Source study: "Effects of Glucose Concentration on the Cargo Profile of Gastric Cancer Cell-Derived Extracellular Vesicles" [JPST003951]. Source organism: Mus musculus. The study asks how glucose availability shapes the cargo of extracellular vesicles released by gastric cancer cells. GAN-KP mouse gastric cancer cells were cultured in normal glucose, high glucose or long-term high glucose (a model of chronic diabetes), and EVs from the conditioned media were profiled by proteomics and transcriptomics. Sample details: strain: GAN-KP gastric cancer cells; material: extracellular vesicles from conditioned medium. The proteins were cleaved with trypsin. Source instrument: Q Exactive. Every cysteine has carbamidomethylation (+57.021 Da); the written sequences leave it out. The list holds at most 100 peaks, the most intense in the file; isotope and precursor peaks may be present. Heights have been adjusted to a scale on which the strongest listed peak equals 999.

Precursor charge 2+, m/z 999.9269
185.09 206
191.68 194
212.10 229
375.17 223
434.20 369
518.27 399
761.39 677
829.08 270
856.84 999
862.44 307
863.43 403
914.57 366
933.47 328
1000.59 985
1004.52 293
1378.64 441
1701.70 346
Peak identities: y5 at 518.27, y8 at 761.39, y9 at 862.44, y10 at 933.47, y11 at 1004.52, b2 at 185.09
Top hit: SPNYCEEDAATGSVGTQGR 0.90
Modifications: only the fixed ones | Chemical formula: C79H123N25O34S | Theoretical neutral mass: 1997.8385 Da | Precursor error: +0.4 ppm | Intensity explained: 31% | Cleavages seen: 6 of 18 | Protein match: Protein Wnt-7b (Wnt7b, P28047) | Neutral mass: 1997.839 Da | Order taken from the database: S1-P2, N3-D8, G12-V14, G15-R19